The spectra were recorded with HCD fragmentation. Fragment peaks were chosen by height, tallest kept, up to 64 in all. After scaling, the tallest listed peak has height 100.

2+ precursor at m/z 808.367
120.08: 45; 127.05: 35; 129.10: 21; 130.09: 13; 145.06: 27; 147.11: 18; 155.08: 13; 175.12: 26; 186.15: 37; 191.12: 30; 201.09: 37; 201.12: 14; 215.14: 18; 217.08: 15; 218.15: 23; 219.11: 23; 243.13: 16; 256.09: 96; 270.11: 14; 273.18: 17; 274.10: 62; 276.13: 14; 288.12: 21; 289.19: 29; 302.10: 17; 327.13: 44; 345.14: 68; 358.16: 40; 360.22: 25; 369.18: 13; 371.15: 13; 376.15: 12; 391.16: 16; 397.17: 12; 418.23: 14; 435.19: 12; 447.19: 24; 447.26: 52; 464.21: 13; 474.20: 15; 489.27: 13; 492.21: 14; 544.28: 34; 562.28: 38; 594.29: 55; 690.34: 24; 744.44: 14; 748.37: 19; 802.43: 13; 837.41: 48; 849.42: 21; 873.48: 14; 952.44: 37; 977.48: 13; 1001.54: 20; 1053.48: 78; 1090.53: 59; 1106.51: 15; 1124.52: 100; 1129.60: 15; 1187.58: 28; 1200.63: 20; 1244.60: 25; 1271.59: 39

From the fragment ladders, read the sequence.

Converting the precursor at m/z 808.367 (2+) to neutral mass gives 1614.719 Da.

For the y series, read from the C-terminus and start from water plus a proton (19.018):
y1 147.11: +128.09 = K
y2 218.15: +71.04 = A
y3 289.19: +71.04 = A
y4 360.22: +71.03 = A
y5 447.26: +87.04 = S
y6 562.28: +115.02 = D
y7 690.34: +128.06 = Q
y8 837.41: +147.07 = F
y9 952.44: +115.03 = D
y10 1053.48: +101.04 = T
y11 1124.52: +71.04 = A
y12 1271.59: +147.07 = F
MH+ minus the last y ion: 344.14 = an unread stretch

b-ion series, N-terminus onward, starting at 1.007 (a proton):
b2 145.06: +144.05 = a gap that may be G + S (this step gives no order)
b3 274.10: +129.04 = E
b4 345.14: +71.04 = A
b5 492.21: +147.07 = F

These steps get as far as <gap 144.05>EAFATDFQDSAAAK, leaving the gaps open.

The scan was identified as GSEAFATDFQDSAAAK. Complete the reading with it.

144.05 Da is GS, whose residues add up to 144.053.
The whole peptide comes to 1614.716 Da, against 1614.719 measured.

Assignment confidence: 99%
Identified fragments: 120.08: immonium F, 127.05: b2-H2O, 129.10: y1-H2O, 130.09: y1-NH3, 145.06: b2, 147.11: y1, 191.12: int. AF-CO, 201.09: int. EA, 201.12: y2-NH3, 217.08: int. SE, 218.15: y2, 219.11: int. AF, 256.09: b3-H2O, 270.11: int. SEA-H2O, 274.10: b3, 276.13: int. FQ, 288.12: int. SEA, 289.19: y3, 327.13: b4-H2O, 345.14: b4, 360.22: y4, 391.16: int. DFQ, 435.19: int. SEAF, 447.26: y5, 464.21: a5, 474.20: b5-H2O, 492.21: b5, 562.28: y6, 690.34: y7, 837.41: y8, 952.44: y9, 1053.48: y10, 1106.51: y11-H2O, 1124.52: y11, 1271.59: y12